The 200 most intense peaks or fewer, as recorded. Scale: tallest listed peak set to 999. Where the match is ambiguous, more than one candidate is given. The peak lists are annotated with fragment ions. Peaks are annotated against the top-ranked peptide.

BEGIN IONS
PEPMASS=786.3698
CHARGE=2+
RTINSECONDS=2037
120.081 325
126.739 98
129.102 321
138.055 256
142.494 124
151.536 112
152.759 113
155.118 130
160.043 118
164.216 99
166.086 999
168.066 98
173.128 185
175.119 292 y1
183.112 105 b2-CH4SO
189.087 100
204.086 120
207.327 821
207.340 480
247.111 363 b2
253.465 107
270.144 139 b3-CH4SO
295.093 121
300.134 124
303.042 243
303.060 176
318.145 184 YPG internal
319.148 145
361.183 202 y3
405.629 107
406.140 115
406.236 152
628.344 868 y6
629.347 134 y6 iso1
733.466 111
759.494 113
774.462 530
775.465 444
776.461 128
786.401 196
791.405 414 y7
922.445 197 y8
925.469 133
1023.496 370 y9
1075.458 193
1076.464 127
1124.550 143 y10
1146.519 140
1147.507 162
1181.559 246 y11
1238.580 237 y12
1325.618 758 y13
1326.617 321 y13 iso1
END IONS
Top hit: VM(ox)SGGTTMYPGIADR
Certainty: 99%
PTMs: oxidation on M2 | Elemental formula: C65H106N18O23S2 | Mass error: +8.3 ppm | Cleavages seen: 10 of 14 | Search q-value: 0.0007 | From protein: Actin, alpha skeletal muscle (ACTA1, P68133) | Residues: 300-314 | Organism: Homo sapiens | Measured neutral mass: 1570.725 Da | Peptide ends: one end was not made by the enzyme | Order not fixed by the main ion series: V1-M2, P10-I12, A13-D14

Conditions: The sample analysed here came from Homo sapiens. Conditions of this sample: material: organoid conditioned medium; treatment: forskolin; dose: 10 µM; time: 24 h secretion after 5 days differentiation; extract: 10 kDa filtrate, endogenous peptides. The sample was digested using trypsin. Recorded with HCD fragmentation (instrument: Q Exactive HF).